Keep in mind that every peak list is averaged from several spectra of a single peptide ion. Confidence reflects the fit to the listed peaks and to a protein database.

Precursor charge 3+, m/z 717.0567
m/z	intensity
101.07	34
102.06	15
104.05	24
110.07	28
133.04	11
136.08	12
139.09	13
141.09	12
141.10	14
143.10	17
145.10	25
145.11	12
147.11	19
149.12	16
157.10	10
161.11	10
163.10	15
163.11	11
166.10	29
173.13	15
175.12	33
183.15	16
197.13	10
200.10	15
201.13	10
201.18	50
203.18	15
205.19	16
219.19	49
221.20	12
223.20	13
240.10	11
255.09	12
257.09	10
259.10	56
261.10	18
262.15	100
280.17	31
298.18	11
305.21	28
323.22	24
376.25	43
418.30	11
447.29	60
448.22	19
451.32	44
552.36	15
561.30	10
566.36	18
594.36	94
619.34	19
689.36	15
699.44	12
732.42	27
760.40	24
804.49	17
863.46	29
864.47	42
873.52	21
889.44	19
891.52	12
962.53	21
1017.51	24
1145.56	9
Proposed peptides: {"[+304.2054]-AAFPLSLQQEAQIADSR": "99%"}
Modifications: an iTRAQ 8-plex tag on the N-terminus | Calculated monoisotopic mass: 2148.1482 Da | Share of listed intensity explained: 43% | Bond coverage: 14 of 16 | Protein's organism: Escherichia coli
Peak annotations:
262.15  y2
594.36  b3
447.29  b2
376.25  b1
101.07  imm(Q)
175.12  y1
280.17  int PLS-H2O
305.21  intact tag
760.40  y7
1017.51  y9
873.52  b6-H2O
889.44  y8
448.22  y4
566.36  a3
804.49  b5
689.36  y6
102.06  imm(E)
891.52  b6
298.18  int PLS
561.30  y5
1145.56  y10

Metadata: In terms of species, the sample is from Escherichia coli. Frag. method: HCD.